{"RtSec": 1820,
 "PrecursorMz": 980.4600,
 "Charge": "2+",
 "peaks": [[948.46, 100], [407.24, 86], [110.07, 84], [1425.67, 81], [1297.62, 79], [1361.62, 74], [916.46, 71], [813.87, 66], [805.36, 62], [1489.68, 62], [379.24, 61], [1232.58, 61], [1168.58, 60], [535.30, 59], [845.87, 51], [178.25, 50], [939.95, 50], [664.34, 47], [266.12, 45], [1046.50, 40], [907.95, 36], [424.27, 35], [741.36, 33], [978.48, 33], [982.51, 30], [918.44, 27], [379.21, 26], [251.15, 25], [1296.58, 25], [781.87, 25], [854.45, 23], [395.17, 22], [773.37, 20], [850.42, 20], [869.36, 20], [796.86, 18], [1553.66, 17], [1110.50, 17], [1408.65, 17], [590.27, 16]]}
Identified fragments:
  869.36 y7
  1110.50 y9 +QL
  1296.58 y10 +W
  845.87 y13++ +HQE
  407.24 b4
  535.30 b5 +Q
  664.34 b6 +E
  850.42 b7 +W
  978.48 b8 +Q
  590.27 y5-CH4SO
  805.36 y7-CH4SO
  918.44 y8-CH4SO
  1046.50 y9-CH4SO
  1232.58 y10-CH4SO
  1361.62 y11-CH4SO
  1489.68 y12-CH4SO
  813.87 y13-CH4SO++
  379.24 a4
  948.46 p-CH4SO++
  379.21 int IHQ
  395.17 int HQE
  110.07 immonium H
Possible identities:
1) GVIHQEWQLSQNAM[Oxidation]M[Oxidation]R (0.90)
Monoisotopic mass: 1958.9091 Da; Precursor mass error: -1.9 ppm; Intensity explained: 60%; Cleavages seen: 7 of 15; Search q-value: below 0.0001; Neutral mass: 1958.905 Da; Order not fixed by the main ion series: G1-I3, S10-R16

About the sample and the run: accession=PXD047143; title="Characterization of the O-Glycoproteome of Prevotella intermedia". Sample origin: Prevotella intermedia ATCC 25611 = DSM 20706. Sample conditions: strain: ATCC 25611. The proteins underwent trypsin digestion. Note that the instrument was Orbitrap Fusion Lumos.